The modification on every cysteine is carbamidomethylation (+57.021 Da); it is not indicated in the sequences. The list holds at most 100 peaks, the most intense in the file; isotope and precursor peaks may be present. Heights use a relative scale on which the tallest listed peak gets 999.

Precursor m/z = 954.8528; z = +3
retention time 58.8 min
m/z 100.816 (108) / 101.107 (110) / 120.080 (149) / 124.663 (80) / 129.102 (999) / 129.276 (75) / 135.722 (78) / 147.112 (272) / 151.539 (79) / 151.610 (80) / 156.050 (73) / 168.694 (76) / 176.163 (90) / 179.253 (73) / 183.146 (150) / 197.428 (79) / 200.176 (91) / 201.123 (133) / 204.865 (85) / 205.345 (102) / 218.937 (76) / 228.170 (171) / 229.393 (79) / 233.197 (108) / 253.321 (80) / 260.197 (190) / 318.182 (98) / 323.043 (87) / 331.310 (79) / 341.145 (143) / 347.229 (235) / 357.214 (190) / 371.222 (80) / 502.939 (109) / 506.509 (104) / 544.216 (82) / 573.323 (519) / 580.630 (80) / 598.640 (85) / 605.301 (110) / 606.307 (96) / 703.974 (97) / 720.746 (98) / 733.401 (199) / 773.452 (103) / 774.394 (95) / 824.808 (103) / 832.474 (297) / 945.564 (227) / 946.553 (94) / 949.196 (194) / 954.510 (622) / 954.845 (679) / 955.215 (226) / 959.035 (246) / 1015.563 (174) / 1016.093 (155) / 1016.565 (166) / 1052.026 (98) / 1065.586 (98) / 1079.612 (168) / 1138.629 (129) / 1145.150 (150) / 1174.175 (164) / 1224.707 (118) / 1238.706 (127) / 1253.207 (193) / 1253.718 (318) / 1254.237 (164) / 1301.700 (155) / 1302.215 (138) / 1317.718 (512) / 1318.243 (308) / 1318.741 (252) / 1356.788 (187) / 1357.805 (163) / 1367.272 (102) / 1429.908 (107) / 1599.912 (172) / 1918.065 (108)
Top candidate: KVEGTAFVIFGIQDGEQRISLPESLK picked at isotope +1 (0.90)
Mods: none; Molecular formula: C129H209N33O40; Monoisotopic mass: 2860.5335 Da; Explained intensity: 36%; Bond coverage: 11 of 25; Taxon: Homo sapiens; Neutral mass: 2861.537 Da (M+1 peak)
Ions assigned: [(147.112, "y1"), (260.197, "y2"), (347.229, "y3"), (573.323, "y5"), (773.452, "y7"), (1015.563, "y18²⁺"), (1138.629, "y20²⁺"), (1317.718, "y24²⁺"), (228.170, "b2"), (357.214, "b3"), (733.401, "b7"), (832.474, "b8"), (945.564, "b9"), (1301.700, "b24²⁺"), (129.102, "y1-H2O"), (101.107, "a1"), (200.176, "a2"), (318.182, "internal-AFV"), (120.080, "imm(F)")]

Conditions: Organism(s): Homo sapiens. enzyme=trypsin. Ion dissociation was performed by HCD.